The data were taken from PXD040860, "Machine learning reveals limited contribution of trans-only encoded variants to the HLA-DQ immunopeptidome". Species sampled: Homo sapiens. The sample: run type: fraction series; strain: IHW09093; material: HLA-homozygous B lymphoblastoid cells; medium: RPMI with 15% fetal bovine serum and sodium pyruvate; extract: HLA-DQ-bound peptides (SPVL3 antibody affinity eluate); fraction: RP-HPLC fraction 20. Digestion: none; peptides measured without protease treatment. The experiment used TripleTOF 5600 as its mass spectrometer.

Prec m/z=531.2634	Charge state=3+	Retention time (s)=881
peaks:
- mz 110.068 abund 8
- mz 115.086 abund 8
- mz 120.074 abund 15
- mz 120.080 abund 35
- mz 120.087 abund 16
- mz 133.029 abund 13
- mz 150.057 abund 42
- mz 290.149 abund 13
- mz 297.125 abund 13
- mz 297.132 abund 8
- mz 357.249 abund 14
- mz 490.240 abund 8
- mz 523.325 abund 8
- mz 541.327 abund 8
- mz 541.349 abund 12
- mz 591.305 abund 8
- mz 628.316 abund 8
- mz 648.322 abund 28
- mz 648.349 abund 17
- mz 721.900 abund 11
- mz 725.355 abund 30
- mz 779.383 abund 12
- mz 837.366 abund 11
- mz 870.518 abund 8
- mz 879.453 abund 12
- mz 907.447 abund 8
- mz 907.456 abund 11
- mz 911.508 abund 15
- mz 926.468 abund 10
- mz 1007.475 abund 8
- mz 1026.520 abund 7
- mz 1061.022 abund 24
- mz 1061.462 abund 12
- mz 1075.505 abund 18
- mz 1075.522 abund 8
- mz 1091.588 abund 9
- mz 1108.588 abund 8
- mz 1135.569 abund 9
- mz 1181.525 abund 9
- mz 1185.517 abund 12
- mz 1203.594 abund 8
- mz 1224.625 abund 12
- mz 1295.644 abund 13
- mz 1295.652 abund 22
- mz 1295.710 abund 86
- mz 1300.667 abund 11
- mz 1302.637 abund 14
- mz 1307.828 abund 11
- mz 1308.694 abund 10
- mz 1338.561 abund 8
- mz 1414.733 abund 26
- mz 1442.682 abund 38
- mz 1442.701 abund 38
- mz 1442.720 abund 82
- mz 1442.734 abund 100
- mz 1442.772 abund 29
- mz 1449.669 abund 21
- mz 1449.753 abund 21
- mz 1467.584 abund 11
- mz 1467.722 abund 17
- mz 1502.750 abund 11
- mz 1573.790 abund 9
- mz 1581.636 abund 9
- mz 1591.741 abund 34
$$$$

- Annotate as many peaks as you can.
  150.057  y1
297.125  y2
837.366  y7
1075.505  y9
1203.594  y10
1302.637  y11
1449.669  y12
725.355  y12++
290.149  b3
911.508  b8
1295.652  b12
648.322  b12++
1442.720  b13
1185.517  y10-H2O
1502.750  y13-H2O
1091.588  b10-H2O
115.086  a2
1414.733  a13
120.080  Imm-F

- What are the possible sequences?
  AAFVQTHRPTGEFM
Match probability: 0.99
Alternative assignments: none

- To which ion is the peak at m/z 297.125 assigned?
  The ion y2 accounts for m/z 297.125: the last 2 residues (FM), charge 1+.

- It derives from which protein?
  HLA class II histocompatibility antigen, DP alpha 1 chain (HLA-DPA1, P20036), residues 41 to 54.